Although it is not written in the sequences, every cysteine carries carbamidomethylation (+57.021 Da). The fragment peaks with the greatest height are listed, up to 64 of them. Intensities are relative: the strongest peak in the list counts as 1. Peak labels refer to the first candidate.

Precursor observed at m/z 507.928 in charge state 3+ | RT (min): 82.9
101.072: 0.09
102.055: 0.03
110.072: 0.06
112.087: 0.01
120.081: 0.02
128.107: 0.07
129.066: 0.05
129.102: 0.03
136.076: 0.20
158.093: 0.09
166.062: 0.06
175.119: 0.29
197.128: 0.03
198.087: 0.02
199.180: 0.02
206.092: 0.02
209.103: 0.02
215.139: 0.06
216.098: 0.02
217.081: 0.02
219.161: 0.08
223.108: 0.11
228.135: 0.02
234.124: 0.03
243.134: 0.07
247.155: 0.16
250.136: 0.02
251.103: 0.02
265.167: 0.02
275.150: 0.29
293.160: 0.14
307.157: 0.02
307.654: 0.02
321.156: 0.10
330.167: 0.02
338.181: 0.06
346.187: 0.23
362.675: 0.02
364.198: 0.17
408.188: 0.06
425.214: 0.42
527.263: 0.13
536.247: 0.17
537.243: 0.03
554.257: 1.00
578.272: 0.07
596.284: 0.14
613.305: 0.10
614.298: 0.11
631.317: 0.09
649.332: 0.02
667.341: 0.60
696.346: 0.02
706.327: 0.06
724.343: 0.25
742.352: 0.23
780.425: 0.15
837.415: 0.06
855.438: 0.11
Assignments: 175.119 y1 +R | 425.214 y3 +YS | 554.257 y4 +E | 667.341 y5 +L | 855.438 b7 | 158.093 y1-17 | 408.188 y3-17 | 536.247 y4-18 | 649.332 y5-18 | 234.124 b4-18^2 | 215.139 int(LE-28) | 223.108 int(YS-28) | 243.134 int(LE) | 251.103 int(YS) | 330.167 int(SLE) | 101.072 immonium Q | 102.055 immonium E | 110.072 immonium H | 112.087 immonium R-17 | 120.081 immonium F | 136.076 immonium Y
Top candidate: HIFSLEQLEYSR (85%); alternatively HIFSELQLEYSR (10%); alternatively HIFSLEQLESYR (5%)
The peaks leave doubt about the order of one residue pair.
Modified residues: none
Calculated monoisotopic mass: 1520.7623 Da
Matched intensity: 53%
Protein's organism: Homo sapiens

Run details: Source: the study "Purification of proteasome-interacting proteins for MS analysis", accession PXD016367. The biological source of the sample is Homo sapiens. Sample details: strain: HCT116; material: cells; genotype: PSMD6-EGFP-3xFLAG knock-in (homozygous); treatment: formaldehyde cross-linking 0.2%; extract: anti-FLAG pull-down, FLAG peptide elution. Digestion was done with trypsin. The measurements used Q Exactive as the mass spectrometer and HCD for fragmentation.